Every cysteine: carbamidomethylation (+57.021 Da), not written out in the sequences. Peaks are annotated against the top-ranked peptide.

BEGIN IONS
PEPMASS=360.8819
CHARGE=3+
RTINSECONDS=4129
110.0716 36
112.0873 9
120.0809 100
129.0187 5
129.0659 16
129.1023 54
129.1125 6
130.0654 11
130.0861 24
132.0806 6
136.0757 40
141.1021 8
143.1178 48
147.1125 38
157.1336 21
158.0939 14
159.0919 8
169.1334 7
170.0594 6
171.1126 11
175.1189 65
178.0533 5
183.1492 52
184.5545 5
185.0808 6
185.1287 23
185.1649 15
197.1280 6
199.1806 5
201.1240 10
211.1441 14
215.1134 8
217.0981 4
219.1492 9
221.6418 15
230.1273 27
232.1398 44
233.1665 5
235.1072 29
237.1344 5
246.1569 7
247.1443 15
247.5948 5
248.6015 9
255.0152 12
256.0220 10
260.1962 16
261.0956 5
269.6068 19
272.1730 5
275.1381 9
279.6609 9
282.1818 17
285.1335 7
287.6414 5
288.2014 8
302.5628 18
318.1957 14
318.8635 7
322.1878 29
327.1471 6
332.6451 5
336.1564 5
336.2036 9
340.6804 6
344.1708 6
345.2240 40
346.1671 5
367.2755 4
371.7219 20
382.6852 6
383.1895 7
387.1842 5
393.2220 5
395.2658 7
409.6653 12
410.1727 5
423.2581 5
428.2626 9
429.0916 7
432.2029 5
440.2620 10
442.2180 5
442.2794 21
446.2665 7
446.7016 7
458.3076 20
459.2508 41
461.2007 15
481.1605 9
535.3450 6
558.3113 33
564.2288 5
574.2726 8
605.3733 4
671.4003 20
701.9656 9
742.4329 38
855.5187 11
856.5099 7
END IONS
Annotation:
120.08	F immonium
175.12	y1
459.25	y3
742.43	y6
110.07	H immonium
558.31	y4
322.19	y2
230.13	y3^2
371.72	y6^2
671.40	y5
282.18	int(APL)
129.07	b2
158.09	y1-17
318.20	y8^3
855.52	y7
279.66	y4^2
428.26	y7^2
336.20	y5^2
112.09	R-17 immonium
395.27	int(PLAL)
129.11	R immonium
442.22	y3-17
Possible peptides:
* GAPLALVHFR (very high, 99%)
Modifications: none; Error: -0.1 ppm; Bonds covered: 8 of 9; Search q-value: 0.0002; Organism: Tenebrio molitor; Precursor neutral mass: 1079.624 Da

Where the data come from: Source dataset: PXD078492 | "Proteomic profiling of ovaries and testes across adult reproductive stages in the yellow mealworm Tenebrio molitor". The sample analysed here came from Tenebrio molitor. The sample: material: ovary; time: 1 days post-eclosion. Digestion: trypsin. Acquisition: HCD on Q Exactive HF.